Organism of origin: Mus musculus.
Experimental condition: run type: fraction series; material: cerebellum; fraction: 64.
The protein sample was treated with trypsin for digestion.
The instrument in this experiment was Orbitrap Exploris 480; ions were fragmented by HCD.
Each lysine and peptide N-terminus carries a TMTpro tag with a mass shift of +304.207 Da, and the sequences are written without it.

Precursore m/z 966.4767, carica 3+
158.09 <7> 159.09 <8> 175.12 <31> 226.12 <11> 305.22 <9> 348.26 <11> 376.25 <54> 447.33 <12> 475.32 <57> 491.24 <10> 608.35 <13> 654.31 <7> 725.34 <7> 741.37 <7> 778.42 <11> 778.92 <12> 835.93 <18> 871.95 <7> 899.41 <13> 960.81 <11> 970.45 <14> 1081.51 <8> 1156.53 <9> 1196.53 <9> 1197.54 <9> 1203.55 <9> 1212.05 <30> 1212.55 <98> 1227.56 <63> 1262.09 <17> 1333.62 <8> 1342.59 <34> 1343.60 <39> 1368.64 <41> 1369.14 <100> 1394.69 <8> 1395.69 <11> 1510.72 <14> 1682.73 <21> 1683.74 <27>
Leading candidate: AVPQSGGTGRPQDDAWASSAYGMGAR (probable)
Modified residues: only the fixed ones | Elemental formula: C116[13C]7H190N36[15N]2O41S | Theoretical neutral mass: 2896.3847 Da | Mass error: +8.1 ppm | Matched intensity: 62% | Bonds covered: 12 of 25 | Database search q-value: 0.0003 | Protein match: BAG family molecular chaperone regulator 4 (Bag4, Q8CI61) | Precursor neutral mass: 2896.408 Da | Order not fixed by the main ion series: P3-R10, P11-D13, G22-A25
Assignments:
* 1227.56 = y12
* 475.32 = b2
* 376.25 = b1
* 1343.60 = y13 M+1
* 1342.59 = y13
* 175.12 = y1
* 1212.05 = y24^2+
* 1683.74 = y16 M+1
* 1682.73 = y16
* 835.93 = b14^2+
* 970.45 = y10
* 608.35 = b10^2+
* 899.41 = y9
* 447.33 = a2
* 778.92 = b13^2+ M+1
* 226.12 = int(PQ)
* 960.81 = precursor-17^3+
* 348.26 = a1
* 778.42 = b13^2+
* 491.24 = y5
* 305.22 = whole tag
* 1156.53 = y11
* 1203.55 = y24-17^2+
* 159.09 = imm. W
* 725.34 = y7
* 654.31 = y6
* 158.09 = y1-17